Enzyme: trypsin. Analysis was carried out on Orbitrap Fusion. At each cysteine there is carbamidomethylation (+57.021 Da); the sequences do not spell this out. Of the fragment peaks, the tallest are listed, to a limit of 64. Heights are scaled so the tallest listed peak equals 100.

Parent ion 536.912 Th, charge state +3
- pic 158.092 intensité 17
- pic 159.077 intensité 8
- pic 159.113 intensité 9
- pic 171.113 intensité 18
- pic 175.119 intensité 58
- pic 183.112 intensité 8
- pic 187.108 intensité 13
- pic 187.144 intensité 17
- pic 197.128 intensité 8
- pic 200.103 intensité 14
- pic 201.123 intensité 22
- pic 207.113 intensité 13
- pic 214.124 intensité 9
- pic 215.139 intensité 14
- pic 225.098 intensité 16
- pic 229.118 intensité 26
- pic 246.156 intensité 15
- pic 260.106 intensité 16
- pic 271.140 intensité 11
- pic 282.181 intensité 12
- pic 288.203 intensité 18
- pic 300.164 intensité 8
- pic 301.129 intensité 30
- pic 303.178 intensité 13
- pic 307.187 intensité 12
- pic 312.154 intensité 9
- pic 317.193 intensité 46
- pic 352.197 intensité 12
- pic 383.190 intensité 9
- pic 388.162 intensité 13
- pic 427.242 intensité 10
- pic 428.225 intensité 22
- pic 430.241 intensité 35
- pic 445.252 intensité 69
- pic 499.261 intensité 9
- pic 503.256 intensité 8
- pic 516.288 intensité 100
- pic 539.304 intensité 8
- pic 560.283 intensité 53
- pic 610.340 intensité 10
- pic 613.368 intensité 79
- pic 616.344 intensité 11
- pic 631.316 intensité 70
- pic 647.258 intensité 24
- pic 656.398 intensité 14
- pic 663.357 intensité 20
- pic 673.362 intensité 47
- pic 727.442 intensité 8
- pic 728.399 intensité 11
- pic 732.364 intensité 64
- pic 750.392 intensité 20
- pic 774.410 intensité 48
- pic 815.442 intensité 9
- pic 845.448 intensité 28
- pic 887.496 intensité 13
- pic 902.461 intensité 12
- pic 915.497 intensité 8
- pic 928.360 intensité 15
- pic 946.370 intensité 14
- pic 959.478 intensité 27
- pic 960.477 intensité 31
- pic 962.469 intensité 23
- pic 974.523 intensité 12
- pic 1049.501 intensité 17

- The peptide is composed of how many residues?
  Residues: 14.

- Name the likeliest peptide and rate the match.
  #1 MQYHSPDSFAQAAR (0.99)

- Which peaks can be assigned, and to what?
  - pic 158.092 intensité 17 [y1-NH3]
- pic 159.077 intensité 8 [unknown]
- pic 159.113 intensité 9 [unknown]
- pic 171.113 intensité 18 [unknown]
- pic 175.119 intensité 58 [y1]
- pic 183.112 intensité 8 [unknown]
- pic 187.108 intensité 13 [unknown]
- pic 187.144 intensité 17 [unknown]
- pic 197.128 intensité 8 [unknown]
- pic 200.103 intensité 14 [unknown]
- pic 201.123 intensité 22 [unknown]
- pic 207.113 intensité 13 [unknown]
- pic 214.124 intensité 9 [unknown]
- pic 215.139 intensité 14 [unknown]
- pic 225.098 intensité 16 [unknown]
- pic 229.118 intensité 26 [unknown]
- pic 246.156 intensité 15 [y2]
- pic 260.106 intensité 16 [b2]
- pic 271.140 intensité 11 [internal AQA]
- pic 282.181 intensité 12 [unknown]
- pic 288.203 intensité 18 [unknown]
- pic 300.164 intensité 8 [y3-NH3]
- pic 301.129 intensité 30 [unknown]
- pic 303.178 intensité 13 [unknown]
- pic 307.187 intensité 12 [unknown]
- pic 312.154 intensité 9 [unknown]
- pic 317.193 intensité 46 [y3]
- pic 352.197 intensité 12 [unknown]
- pic 383.190 intensité 9 [unknown]
- pic 388.162 intensité 13 [internal YHS]
- pic 427.242 intensité 10 [y4-H2O]
- pic 428.225 intensité 22 [y4-NH3]
- pic 430.241 intensité 35 [unknown]
- pic 445.252 intensité 69 [y4]
- pic 499.261 intensité 9 [y5-NH3]
- pic 503.256 intensité 8 [unknown]
- pic 516.288 intensité 100 [y5]
- pic 539.304 intensité 8 [unknown]
- pic 560.283 intensité 53 [unknown]
- pic 610.340 intensité 10 [unknown]
- pic 613.368 intensité 79 [unknown]
- pic 616.344 intensité 11 [unknown]
- pic 631.316 intensité 70 [unknown]
- pic 647.258 intensité 24 [b5]
- pic 656.398 intensité 14 [unknown]
- pic 663.357 intensité 20 [y6]
- pic 673.362 intensité 47 [unknown]
- pic 727.442 intensité 8 [unknown]
- pic 728.399 intensité 11 [unknown]
- pic 732.364 intensité 64 [unknown]
- pic 750.392 intensité 20 [y7]
- pic 774.410 intensité 48 [unknown]
- pic 815.442 intensité 9 [unknown]
- pic 845.448 intensité 28 [unknown]
- pic 887.496 intensité 13 [unknown]
- pic 902.461 intensité 12 [unknown]
- pic 915.497 intensité 8 [unknown]
- pic 928.360 intensité 15 [b8-H2O]
- pic 946.370 intensité 14 [b8]
- pic 959.478 intensité 27 [unknown]
- pic 960.477 intensité 31 [unknown]
- pic 962.469 intensité 23 [y9]
- pic 974.523 intensité 12 [unknown]
- pic 1049.501 intensité 17 [y10]

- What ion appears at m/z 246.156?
  The signal at m/z 246.156 is annotated y2: the last 2 residues (AR), charge 1+.

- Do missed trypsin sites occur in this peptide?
  Zero.

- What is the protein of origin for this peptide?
  Xanthine dehydrogenase family protein, medium subunit (SPOA0412, Q5LKG9, Ruegeria pomeroyi), residues 1 to 14.

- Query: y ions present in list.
  y1, y2, y3, y4, y5, y6, y7, y9 and y10.